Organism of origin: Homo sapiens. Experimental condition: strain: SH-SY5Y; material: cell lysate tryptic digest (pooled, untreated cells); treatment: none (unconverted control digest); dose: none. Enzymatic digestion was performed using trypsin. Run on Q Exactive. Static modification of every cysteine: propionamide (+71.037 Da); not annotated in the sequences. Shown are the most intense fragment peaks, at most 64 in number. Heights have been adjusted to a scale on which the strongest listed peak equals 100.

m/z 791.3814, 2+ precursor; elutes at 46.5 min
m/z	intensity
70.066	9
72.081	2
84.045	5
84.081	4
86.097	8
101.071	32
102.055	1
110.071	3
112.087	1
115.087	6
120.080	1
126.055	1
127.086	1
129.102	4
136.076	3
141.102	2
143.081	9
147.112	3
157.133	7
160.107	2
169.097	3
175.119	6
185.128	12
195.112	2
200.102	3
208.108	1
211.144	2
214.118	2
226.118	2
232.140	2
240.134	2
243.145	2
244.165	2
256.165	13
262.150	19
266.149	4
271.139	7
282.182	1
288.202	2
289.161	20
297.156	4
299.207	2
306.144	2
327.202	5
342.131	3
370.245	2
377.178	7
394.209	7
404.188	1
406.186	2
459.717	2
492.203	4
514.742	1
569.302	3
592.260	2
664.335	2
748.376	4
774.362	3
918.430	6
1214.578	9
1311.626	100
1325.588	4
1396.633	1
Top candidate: AAQPPAQPCQLCGR
Reliability: confident, 99%
Molecular formula: C65H108N22O20S2; Calculated mass: 1580.7552 Da; Cleavages seen: 7 of 13; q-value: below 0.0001; Organism: Homo sapiens; Observed mass: 1580.748 Da; Order taken from the database: P5-Q7, P8-L11
Fragment assignments: 70.07: imm P | 84.05: imm Q-NH3 | 86.10: imm L/I | 101.07: imm Q | 112.09: imm R-NH3 | 115.09: a2 | 141.10: internal PA-CO | 143.08: b2 | 169.10: internal PA | 175.12: y1 | 195.11: internal PP | 200.10: internal AQ | 226.12: internal QP | 232.14: y2 | 243.15: a3 | 266.15: internal PPA | 271.14: b3 | 297.16: internal AQP | 394.21: internal AQPP | 406.19: y3 | 459.72: y7^2 | 664.34: b7 | 918.43: y7 | 1214.58: y10 | 1311.63: y11